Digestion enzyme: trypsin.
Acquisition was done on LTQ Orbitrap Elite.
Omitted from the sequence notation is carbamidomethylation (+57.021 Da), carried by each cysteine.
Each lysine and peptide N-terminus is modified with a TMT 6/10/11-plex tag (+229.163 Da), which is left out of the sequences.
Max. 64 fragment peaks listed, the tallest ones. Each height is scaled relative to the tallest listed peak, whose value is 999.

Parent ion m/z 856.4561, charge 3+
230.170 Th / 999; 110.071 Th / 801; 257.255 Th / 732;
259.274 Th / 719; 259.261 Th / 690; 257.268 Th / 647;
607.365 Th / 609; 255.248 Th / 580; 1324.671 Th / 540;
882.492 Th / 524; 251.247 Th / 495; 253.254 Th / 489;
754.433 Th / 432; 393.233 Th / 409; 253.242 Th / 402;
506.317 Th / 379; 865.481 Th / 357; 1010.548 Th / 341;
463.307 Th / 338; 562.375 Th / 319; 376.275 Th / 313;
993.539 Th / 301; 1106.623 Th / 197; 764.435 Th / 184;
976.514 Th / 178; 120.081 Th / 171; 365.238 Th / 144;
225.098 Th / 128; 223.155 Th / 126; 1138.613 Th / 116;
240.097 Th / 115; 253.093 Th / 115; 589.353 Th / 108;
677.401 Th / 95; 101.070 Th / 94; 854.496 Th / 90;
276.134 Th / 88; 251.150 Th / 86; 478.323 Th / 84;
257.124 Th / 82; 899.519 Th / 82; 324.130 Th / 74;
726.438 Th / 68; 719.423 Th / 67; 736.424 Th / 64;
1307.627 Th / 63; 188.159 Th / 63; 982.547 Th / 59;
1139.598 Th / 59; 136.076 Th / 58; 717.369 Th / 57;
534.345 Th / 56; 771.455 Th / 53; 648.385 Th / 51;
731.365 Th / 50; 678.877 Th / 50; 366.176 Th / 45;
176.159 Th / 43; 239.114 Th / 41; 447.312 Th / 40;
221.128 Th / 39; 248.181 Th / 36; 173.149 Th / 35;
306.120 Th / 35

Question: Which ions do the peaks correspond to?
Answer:
m/z 101.070: imm(Q)
m/z 110.071: imm(H)
m/z 120.081: imm(F)
m/z 136.076: imm(Y)
m/z 223.155: y2-H2O²⁺
m/z 225.098: DH-CO internal
m/z 230.170: whole tag
m/z 251.150: HL internal
m/z 253.093: DH internal
m/z 257.124: QQ internal
m/z 276.134: FQ internal
m/z 324.130: ADH internal
m/z 365.238: a1
m/z 366.176: DHL internal
m/z 376.275: y1
m/z 393.233: b1
m/z 463.307: y2
m/z 478.323: a2
m/z 506.317: b2
m/z 562.375: y3
m/z 589.353: b3-H2O
m/z 607.365: b3
m/z 677.401: y4
m/z 726.438: a4
m/z 731.365: b10²⁺
m/z 736.424: b4-H2O
m/z 754.433: b4
m/z 764.435: y5
m/z 854.496: a5
m/z 865.481: y6
m/z 882.492: b5
m/z 976.514: y7-NH3
m/z 993.539: y7
m/z 1010.548: b6
m/z 1106.623: y8
m/z 1138.613: b7
m/z 1324.671: b9

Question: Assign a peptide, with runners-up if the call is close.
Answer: YITFQQQADHLQTSDVSK
Conf.: high, 99%
Competing matches: none in contention

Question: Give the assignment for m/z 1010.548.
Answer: m/z 1010.548 is due to b6, that is, the first 6 residues (YITFQQ), charge 1+.